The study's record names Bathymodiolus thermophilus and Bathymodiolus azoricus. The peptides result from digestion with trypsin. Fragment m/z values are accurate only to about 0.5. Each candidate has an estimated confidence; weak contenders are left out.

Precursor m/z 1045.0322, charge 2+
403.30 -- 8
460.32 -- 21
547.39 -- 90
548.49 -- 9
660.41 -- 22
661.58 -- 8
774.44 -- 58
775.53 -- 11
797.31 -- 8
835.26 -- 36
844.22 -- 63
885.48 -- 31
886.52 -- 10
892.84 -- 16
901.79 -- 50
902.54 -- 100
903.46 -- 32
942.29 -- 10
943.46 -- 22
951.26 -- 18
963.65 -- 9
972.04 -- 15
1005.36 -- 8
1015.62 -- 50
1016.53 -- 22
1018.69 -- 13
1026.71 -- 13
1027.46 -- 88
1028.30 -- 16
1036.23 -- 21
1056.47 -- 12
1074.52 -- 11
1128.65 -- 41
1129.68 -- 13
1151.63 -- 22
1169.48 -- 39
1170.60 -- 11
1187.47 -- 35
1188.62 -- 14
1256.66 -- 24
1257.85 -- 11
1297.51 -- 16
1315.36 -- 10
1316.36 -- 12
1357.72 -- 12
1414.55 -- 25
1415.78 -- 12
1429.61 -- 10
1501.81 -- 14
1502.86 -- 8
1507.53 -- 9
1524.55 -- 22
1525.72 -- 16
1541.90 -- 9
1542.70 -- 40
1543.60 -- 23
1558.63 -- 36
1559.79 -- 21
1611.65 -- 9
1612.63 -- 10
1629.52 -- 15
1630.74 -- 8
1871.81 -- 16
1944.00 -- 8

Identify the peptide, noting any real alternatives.
TSVDQGSGTQLIQNISGGQAK [secure]

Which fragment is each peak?
460.32  y5
547.39  y6
660.41  y7
774.44  y8
902.54  y9
1015.62  y10
1128.65  y11
1256.66  y12
1357.72  y13
1414.55  y14
1501.81  y15
1558.63  y16
844.22  y17^2
901.79  y18^2
951.26  y19^2
1074.52  b11
1187.47  b12
1429.61  b14
1542.70  b15
1871.81  b19
885.48  y9-17
1541.90  y16-17
943.46  b10-18
1056.47  b11-18
1169.48  b12-18
1297.51  b13-18
1036.23  p-18^2
548.49  y6 iso1
661.58  y7 iso1
775.53  y8 iso1
886.52  y9-17 iso1
903.46  y9 iso1
1016.53  y10 iso1
1129.68  y11 iso1
1188.62  b12 iso1
1257.85  y12 iso1
1502.86  y15 iso1
1543.60  b15 iso1
1559.79  y16 iso1

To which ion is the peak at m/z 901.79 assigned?
m/z: 901.79 | Ion: y18^2 | Description: the last 18 residues (DQGSGTQLIQNISGGQAK), charge 2+